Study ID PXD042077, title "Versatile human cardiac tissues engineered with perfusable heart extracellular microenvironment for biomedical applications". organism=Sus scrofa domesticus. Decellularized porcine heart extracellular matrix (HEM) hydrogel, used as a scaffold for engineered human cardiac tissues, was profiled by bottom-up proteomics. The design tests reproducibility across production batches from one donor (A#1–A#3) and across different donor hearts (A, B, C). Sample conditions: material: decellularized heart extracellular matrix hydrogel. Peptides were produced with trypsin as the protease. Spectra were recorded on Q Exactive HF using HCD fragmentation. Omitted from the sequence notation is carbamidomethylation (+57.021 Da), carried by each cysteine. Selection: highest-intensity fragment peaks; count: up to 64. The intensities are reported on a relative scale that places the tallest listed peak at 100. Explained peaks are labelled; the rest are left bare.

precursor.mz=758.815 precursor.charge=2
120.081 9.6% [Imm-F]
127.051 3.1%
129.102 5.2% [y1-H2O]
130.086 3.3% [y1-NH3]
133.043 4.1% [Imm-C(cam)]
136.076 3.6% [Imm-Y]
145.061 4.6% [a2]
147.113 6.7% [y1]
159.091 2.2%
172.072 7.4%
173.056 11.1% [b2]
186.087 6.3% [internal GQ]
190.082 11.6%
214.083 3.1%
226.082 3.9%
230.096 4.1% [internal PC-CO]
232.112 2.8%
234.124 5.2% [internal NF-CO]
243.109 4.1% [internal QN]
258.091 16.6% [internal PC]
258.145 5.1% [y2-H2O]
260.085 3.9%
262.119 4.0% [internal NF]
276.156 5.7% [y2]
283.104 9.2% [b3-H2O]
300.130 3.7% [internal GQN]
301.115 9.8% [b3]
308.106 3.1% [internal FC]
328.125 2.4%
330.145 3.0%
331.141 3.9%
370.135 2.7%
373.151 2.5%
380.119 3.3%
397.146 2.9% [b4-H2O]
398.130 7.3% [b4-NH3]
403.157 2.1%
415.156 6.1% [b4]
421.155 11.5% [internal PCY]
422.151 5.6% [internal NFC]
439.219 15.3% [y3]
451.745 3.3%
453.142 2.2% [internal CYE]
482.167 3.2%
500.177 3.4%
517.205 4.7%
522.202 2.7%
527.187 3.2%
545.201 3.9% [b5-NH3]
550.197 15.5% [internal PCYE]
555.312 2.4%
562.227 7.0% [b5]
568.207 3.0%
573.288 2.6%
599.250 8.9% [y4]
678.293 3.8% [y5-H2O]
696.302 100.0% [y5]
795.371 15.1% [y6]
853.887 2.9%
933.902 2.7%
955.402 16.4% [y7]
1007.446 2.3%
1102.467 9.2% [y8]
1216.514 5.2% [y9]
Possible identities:
- DGQNFCVPCYEK	near certain
PTMs: only the fixed ones; Intensity explained: 79%; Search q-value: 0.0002; Observed mass: 1515.615 Da; Stretches of unproven order: D1-G2